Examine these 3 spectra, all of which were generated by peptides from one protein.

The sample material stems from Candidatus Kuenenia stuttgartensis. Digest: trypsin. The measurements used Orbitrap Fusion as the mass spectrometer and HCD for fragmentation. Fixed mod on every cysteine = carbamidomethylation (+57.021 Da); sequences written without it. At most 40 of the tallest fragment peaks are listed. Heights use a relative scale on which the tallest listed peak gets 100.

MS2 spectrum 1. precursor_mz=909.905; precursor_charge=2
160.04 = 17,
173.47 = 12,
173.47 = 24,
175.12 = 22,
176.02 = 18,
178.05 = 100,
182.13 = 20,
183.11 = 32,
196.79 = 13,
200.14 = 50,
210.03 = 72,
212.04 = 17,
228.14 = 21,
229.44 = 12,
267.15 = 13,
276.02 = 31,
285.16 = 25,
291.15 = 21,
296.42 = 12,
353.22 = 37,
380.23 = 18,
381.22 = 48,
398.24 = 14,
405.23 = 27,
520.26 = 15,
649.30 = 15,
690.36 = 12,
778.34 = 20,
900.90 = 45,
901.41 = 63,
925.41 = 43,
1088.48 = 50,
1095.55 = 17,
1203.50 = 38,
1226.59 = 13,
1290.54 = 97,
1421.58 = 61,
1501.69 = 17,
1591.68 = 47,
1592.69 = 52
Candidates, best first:
1. QVGLMSDYFEEDMVR [99%]
Peak identities: 175.12 (y1), 200.14 (a2), 228.14 (b2), 267.15 (b3-H2O), 285.16 (b3), 380.23 (b4-H2O), 381.22 (b4-NH3), 398.24 (b4), 405.23 (y3), 520.26 (y4), 649.30 (y5), 778.34 (y6), 900.90 (prec-H2O++), 901.41 (prec-H2O++ iso1), 925.41 (y7), 1088.48 (y8), 1203.50 (y9), 1290.54 (y10), 1421.58 (y11), 1591.68 (y13), 1592.69 (y13 iso1)

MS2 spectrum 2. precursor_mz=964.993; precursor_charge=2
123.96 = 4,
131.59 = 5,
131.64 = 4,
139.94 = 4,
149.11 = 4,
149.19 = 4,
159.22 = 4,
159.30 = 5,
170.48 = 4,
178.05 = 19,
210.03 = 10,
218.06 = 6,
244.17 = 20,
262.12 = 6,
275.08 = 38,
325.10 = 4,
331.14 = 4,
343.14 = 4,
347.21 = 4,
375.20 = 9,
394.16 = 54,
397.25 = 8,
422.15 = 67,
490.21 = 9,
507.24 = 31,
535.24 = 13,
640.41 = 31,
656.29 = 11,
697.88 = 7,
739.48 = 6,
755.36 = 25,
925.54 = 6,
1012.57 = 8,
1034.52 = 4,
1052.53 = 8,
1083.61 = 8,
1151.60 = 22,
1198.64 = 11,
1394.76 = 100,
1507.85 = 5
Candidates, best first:
1. CGGFIPVDASGEVPSLVPK [99%]
Peak identities: 218.06 (b2), 244.17 (y2), 262.12 (internal GGF), 275.08 (b3), 375.20 (internal GGFI), 394.16 (a4), 397.25 (internal VPSL), 422.15 (b4), 507.24 (a5), 535.24 (b5), 640.41 (y6), 697.88 (y14++), 739.48 (y7), 925.54 (y9), 1012.57 (y10), 1083.61 (y11), 1198.64 (y12), 1394.76 (y14), 1507.85 (y15)

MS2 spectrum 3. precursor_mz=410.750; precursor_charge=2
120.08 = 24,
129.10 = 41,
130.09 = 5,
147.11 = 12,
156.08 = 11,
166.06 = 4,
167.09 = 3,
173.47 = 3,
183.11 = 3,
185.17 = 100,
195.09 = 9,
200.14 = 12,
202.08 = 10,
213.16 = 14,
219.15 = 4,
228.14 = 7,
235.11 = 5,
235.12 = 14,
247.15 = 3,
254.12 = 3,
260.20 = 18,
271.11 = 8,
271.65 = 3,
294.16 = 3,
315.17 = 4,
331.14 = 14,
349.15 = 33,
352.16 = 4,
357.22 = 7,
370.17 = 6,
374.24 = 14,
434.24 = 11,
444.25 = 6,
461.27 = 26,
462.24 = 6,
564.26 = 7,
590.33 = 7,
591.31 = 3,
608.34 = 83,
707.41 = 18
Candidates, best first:
1. LVFSNLK [99%]
Peak identities: 120.08 (imm F), 129.10 (y1-H2O), 130.09 (y1-NH3), 147.11 (y1), 185.17 (a2), 200.14 (internal NL-CO), 202.08 (internal SN), 213.16 (b2), 219.15 (internal VF-CO), 228.14 (internal NL), 235.11 (internal FS), 247.15 (internal VF), 260.20 (y2), 315.17 (internal SNL), 331.14 (internal FSN-H2O), 349.15 (internal FSN), 357.22 (y3-NH3), 374.24 (y3), 444.25 (y4-NH3), 461.27 (y4), 462.24 (internal FSNL), 590.33 (y5-H2O), 591.31 (y5-NH3), 608.34 (y5), 707.41 (y6)

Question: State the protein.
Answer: RidA family protein (KsCSTR_11150, Q1PYJ8, Kuenenia stuttgartiensis).

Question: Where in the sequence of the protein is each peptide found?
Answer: QVGLMSDYFEEDMVR (47-61), CGGFIPVDASGEVPSLVPK (72-90), LVFSNLK (95-101).

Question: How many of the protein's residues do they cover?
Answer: That is 41 of 170 residues, so 24%.